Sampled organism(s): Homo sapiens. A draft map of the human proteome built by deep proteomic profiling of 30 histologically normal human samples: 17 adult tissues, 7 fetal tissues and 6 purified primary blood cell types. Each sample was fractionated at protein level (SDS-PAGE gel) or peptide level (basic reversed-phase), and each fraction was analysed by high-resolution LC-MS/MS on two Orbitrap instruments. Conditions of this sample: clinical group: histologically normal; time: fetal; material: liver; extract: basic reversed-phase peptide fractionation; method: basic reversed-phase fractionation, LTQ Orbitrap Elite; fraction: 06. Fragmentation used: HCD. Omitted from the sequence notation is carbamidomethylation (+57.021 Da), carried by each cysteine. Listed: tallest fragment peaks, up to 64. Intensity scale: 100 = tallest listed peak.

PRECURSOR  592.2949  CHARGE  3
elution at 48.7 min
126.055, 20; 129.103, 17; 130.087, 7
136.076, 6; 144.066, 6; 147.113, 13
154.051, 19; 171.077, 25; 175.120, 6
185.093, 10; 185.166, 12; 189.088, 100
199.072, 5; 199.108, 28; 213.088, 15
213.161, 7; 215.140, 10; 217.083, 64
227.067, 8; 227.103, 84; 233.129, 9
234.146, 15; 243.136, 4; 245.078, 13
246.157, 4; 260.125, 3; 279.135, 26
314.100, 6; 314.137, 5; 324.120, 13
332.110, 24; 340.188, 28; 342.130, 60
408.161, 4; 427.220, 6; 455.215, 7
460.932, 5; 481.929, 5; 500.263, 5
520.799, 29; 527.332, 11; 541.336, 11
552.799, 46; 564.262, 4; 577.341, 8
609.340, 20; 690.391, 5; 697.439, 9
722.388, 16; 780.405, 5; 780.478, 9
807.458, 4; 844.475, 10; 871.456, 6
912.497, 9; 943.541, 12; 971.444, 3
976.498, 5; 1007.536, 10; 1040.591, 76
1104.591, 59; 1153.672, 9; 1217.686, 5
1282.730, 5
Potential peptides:
#1 SEDPELPYM[Oxidation]RPPLSK (99%)
Formula: C78H123N19O26S
Monoisotopic mass: 1773.8607 Da
Mass error: +1.2 ppm
Bond coverage: 10 of 14
Protein: Apoptosis-inducing factor 1, mitochondrial (AIFM1, O95831)
Location: 163-177
Species: Homo sapiens
Measured neutral mass: 1773.863 Da
Order not fixed by the main ion series: S1-E2, P4-E5, P11-L13
Marked peaks: y1-H2O 129.10, y1-NH3 130.09, imm. Y 136.08, y1 147.11, a2 189.09, b2-H2O 199.07, b2 217.08, y2 234.15, b3-H2O 314.10, internal EDP-H2O 324.12, b3 332.11, internal PEL 340.19, internal EDP 342.13, internal PYM[Oxidation] 408.16, internal DPEL 455.22, y12 3+ 481.93, y9-CH4SO 2+ 520.80, y5 541.34, y9 2+ 552.80, internal PYM[Oxidation]R 564.26, y10-CH4SO 2+ 577.34, y10 2+ 609.34, y12-CH4SO 2+ 690.39, y6 697.44, y12 2+ 722.39, y7-CH4SO 780.48, y7 844.48, y8-CH4SO 943.54, y8 1007.54, y9-CH4SO 1040.59, y9 1104.59, y10-CH4SO 1153.67